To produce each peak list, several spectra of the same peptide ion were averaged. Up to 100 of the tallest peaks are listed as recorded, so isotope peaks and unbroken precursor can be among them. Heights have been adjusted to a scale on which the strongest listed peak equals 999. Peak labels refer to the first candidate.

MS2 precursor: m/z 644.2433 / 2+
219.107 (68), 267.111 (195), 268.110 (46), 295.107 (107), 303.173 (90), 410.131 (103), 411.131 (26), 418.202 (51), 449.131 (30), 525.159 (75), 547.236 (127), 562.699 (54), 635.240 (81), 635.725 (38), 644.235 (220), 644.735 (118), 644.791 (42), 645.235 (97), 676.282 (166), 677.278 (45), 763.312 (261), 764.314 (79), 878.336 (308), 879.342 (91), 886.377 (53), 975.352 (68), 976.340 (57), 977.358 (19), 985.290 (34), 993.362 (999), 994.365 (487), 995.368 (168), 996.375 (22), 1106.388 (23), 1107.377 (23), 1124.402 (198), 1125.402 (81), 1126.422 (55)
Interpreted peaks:
- 993.362: y8
- 994.365: y8 M+1
- 878.336: y7
- 763.312: y6
- 644.235: parent^2
- 1124.402: y9
- 267.111: a2
- 995.368: y8 M+2
- 676.282: y5
- 547.236: y4
- 644.735: parent^2 M+1
- 295.107: b2
- 410.131: b3
- 645.235: parent^2 M+2
- 879.342: y7 M+1
- 303.173: y2
- 1125.402: y9 M+1
- 764.314: y6 M+1
- 525.159: b4
- 975.352: y8-18
- 976.340: y8-17
- 1126.422: y9 M+2
- 562.699: y9^2
- 418.202: y3
- 268.110: a2 M+1
- 677.278: y5 M+1
- 635.725: parent-17^2
- 985.290: b8
- 449.131: MDDS internal
- 411.131: b3 M+1
- 1107.377: y9-17
- 1106.388: y9-18
- 996.375: y8 M+3
- 977.358: y8-17 M+1
ID: YMDDSEEDQR
Estimated confidence: high, 99%
Modified residues: none | Chemical formula: C50H74N14O24S | Calculated mass: 1286.4721 Da | Cleavages seen: 8 of 9 | Residues whose order the peaks leave open: Q9-R10

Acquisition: The sample under study is from Zea mays. Note that fragmentation was by CID.